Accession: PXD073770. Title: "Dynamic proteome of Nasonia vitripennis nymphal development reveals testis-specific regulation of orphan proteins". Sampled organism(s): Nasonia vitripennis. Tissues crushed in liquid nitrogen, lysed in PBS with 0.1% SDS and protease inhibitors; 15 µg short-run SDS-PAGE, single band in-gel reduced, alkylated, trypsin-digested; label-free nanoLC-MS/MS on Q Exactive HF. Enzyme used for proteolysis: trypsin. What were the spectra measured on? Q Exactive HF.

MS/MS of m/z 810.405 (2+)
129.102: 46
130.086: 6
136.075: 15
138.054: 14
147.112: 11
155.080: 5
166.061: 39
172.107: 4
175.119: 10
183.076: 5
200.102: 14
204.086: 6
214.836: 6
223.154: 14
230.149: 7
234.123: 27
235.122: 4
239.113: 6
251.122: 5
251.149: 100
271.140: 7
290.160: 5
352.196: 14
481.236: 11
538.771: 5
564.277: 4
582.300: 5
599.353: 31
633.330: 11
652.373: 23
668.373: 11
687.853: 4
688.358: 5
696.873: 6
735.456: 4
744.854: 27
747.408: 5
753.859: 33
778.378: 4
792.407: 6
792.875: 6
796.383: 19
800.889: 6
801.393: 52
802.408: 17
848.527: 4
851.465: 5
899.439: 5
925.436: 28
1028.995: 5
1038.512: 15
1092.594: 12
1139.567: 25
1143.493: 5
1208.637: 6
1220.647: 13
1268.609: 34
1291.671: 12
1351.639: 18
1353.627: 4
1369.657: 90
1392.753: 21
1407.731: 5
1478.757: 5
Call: IHTETLEYNSAVSR 99%
Modifications: none; Chemical formula: C69H110N20O25; Intensity explained: 54%; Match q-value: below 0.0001; Neutral mass: 1618.795 Da; Residues the ladder does not order: N9-S13
Assigned peaks:
129.102: 46 = n/a
130.086: 6 = n/a
136.075: 15 = Imm-Y
138.054: 14 = n/a
147.112: 11 = n/a
155.080: 5 = n/a
166.061: 39 = n/a
172.107: 4 = n/a
175.119: 10 = y1
183.076: 5 = n/a
200.102: 14 = n/a
204.086: 6 = n/a
214.836: 6 = n/a
223.154: 14 = a2
230.149: 7 = n/a
234.123: 27 = n/a
235.122: 4 = n/a
239.113: 6 = int HT
251.122: 5 = n/a
251.149: 100 = b2
271.140: 7 = n/a
290.160: 5 = n/a
352.196: 14 = b3
481.236: 11 = b4
538.771: 5 = n/a
564.277: 4 = b5-H2O
582.300: 5 = n/a
599.353: 31 = n/a
633.330: 11 = y6
652.373: 23 = n/a
668.373: 11 = n/a
687.853: 4 = n/a
688.358: 5 = n/a
696.873: 6 = n/a
735.456: 4 = n/a
744.854: 27 = y13-H2O(2+)
747.408: 5 = n/a
753.859: 33 = y13(2+)
778.378: 4 = y7-H2O
792.407: 6 = n/a
792.875: 6 = n/a
796.383: 19 = y7
800.889: 6 = n/a
801.393: 52 = parent-H2O(2+)
802.408: 17 = n/a
848.527: 4 = n/a
851.465: 5 = n/a
899.439: 5 = n/a
925.436: 28 = y8
1028.995: 5 = n/a
1038.512: 15 = y9
1092.594: 12 = n/a
1139.567: 25 = y10
1143.493: 5 = n/a
1208.637: 6 = n/a
1220.647: 13 = n/a
1268.609: 34 = y11
1291.671: 12 = n/a
1351.639: 18 = y12-H2O
1353.627: 4 = n/a
1369.657: 90 = y12
1392.753: 21 = n/a
1407.731: 5 = n/a
1478.757: 5 = n/a